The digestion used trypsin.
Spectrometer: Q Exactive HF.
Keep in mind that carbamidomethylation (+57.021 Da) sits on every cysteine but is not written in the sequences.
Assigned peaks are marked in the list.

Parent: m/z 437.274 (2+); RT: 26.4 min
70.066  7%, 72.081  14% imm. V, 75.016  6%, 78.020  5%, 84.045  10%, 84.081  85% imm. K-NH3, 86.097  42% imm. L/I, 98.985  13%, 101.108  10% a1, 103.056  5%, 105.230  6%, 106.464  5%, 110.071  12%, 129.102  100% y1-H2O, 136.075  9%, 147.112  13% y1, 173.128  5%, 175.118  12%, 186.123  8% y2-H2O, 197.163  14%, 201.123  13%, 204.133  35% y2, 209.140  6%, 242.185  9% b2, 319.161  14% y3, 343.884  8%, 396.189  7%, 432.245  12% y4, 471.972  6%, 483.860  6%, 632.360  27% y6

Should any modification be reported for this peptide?
No reportable modification.

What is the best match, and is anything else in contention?
#1 KITVIDGK, 0.99

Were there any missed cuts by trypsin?
The sequence shows 1: after K1.

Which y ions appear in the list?
y1, y2, y3, y4 and y6.